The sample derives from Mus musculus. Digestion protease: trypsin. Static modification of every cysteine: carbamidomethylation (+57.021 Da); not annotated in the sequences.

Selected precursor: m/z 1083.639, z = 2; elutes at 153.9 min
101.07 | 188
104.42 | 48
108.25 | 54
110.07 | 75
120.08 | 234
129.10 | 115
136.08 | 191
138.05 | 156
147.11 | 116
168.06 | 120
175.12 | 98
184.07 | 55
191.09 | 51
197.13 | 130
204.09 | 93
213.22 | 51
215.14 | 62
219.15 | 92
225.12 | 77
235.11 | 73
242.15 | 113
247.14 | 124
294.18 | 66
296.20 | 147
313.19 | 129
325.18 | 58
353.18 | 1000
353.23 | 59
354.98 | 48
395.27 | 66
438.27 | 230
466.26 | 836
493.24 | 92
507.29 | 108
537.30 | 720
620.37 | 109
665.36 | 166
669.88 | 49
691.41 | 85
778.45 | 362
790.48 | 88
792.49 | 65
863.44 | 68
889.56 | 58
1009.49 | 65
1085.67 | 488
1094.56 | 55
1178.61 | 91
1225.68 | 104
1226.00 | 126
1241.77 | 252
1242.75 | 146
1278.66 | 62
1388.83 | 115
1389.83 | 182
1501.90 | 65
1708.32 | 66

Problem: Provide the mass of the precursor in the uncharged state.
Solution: 2165.263 Da. Working: subtract the proton mass 1.00728 from the m/z, then multiply by 2.

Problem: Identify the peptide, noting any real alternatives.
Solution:
1) [Gln->pyro-Glu]-QIQIAQLFGVPVVVALNVFK (confidence 99%)

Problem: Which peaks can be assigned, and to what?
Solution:
- y1, 147.11
- y2, 294.18
- y4, 507.29
- y5, 620.37
- y6, 691.41
- y7, 790.48
- y8, 889.56
- y10, 1085.67
- y12, 1241.77
- y13, 1388.83
- y14, 1501.90
- b2, 225.12
- b3, 353.18
- b4, 466.26
- b5, 537.30
- b6, 665.36
- b7, 778.45
- y1-H2O, 129.10
- a2, 197.13
- a3, 325.18
- a4, 438.27
- VF-CO internal, 219.15
- IQ internal, 242.15
- VF internal, 247.14
- VPV internal, 296.20
- QIA internal, 313.19
- VPVV internal, 395.27
- imm(Q), 101.07
- imm(F), 120.08
- y13 13C, 1389.83

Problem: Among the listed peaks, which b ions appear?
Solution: b2, b3, b4, b5, b6 and b7.

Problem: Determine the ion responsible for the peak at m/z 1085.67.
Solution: m/z 1085.67 represents y10, namely the last 10 residues (PVVVALNVFK), charge 1+.

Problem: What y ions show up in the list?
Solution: y1, y2, y4, y5, y6, y7, y8, y10, y12, y13 and y14.

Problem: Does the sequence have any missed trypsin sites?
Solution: Missed sites: 0.